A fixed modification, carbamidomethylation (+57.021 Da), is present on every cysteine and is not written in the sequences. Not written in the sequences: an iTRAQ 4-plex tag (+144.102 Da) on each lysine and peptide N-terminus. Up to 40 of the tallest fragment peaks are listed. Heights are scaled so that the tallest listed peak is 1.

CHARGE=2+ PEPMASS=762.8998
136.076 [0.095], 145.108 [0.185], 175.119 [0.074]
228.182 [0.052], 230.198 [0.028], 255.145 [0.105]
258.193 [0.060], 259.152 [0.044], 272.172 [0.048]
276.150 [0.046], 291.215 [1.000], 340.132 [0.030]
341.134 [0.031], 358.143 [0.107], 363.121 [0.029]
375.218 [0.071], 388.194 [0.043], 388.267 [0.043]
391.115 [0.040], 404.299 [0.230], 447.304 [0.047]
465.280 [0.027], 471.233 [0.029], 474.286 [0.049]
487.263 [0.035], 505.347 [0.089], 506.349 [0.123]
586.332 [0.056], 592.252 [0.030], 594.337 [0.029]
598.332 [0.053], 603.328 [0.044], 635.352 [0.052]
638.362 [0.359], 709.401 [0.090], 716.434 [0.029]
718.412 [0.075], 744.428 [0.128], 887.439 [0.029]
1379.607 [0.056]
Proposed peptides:
- LVNDWDPPTPAR [0.85]
- LVNDWDPPTAPR [0.05]
Elemental formula: C66[13C]3H105N18[15N]O20
Monoisotopic mass: 1523.7854 Da
Explained intensity: 21%
Organism: Mus musculus
Ions assigned, taking the likeliest candidate:
136.076 [0.095] <?>, 145.108 [0.185] <tag ion>, 175.119 [0.074] <y1+>
228.182 [0.052] <?>, 230.198 [0.028] <a1+>, 255.145 [0.105] <?>
258.193 [0.060] <b1+>, 259.152 [0.044] <?>, 272.172 [0.048] <?>
276.150 [0.046] <?>, 291.215 [1.000] <?>, 340.132 [0.030] <?>
341.134 [0.031] <?>, 358.143 [0.107] <?>, 363.121 [0.029] <?>
375.218 [0.071] <?>, 388.194 [0.043] <?>, 388.267 [0.043] <?>
391.115 [0.040] <?>, 404.299 [0.230] <?>, 447.304 [0.047] <?>
465.280 [0.027] <?>, 471.233 [0.029] <?>, 474.286 [0.049] <?>
487.263 [0.035] <?>, 505.347 [0.089] <?>, 506.349 [0.123] <?>
586.332 [0.056] <b4+>, 592.252 [0.030] <?>, 594.337 [0.029] <?>
598.332 [0.053] <?>, 603.328 [0.044] <?>, 635.352 [0.052] <?>
638.362 [0.359] <y6+>, 709.401 [0.090] <?>, 716.434 [0.029] <?>
718.412 [0.075] <?>, 744.428 [0.128] <?>, 887.439 [0.029] <b6+>
1379.607 [0.056] <?>

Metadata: The origin of the sample is Mus musculus. Sample details: material: sperm; itraq mix: Cmtm4 knockout and wild type. The protease used was trypsin. MS instrument: Q Exactive.